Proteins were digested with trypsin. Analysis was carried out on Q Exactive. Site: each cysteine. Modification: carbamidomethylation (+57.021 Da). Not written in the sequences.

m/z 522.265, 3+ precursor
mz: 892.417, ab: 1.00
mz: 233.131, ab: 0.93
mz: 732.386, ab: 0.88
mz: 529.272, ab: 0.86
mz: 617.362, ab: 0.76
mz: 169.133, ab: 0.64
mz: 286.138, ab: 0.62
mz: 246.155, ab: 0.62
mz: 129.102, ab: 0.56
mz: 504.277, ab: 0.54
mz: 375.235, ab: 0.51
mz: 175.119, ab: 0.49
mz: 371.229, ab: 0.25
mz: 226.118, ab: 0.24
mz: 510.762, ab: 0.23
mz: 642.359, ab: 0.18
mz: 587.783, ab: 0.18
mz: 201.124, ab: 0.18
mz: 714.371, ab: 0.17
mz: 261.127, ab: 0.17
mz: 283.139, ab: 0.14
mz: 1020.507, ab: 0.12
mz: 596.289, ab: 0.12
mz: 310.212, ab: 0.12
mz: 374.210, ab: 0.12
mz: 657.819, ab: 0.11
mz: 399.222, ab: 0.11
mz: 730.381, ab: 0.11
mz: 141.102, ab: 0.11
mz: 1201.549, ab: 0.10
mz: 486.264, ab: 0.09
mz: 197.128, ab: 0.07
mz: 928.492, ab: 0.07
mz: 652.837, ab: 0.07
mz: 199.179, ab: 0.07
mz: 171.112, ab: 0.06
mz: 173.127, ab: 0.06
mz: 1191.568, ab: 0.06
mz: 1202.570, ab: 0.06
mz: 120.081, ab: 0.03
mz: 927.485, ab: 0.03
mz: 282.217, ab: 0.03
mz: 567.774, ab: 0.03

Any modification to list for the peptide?
Yes, the peptide bears oxidation on M1.

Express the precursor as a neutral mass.
1563.773 Da, i.e. (m/z − 1.00728) × 3.

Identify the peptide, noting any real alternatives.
{"M(+15.99)LIGNKCDLESIR": "99%"}

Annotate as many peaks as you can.
175.12 y1
375.24 y3
504.28 y4
617.36 y5
732.39 y6
892.42 y7
1020.51 y8
510.76 y8 2+
567.77 y9 2+
1191.57 y10
596.29 y10 2+
652.84 y11 2+
261.13 b2
374.21 b3
486.26 y4-H2O
714.37 y6-H2O
587.78 y10-NH3 2+
197.13 b2-CH4SO
310.21 b3-CH4SO
233.13 a2
171.11 internal IG
173.13 internal SI-CO
201.12 internal SI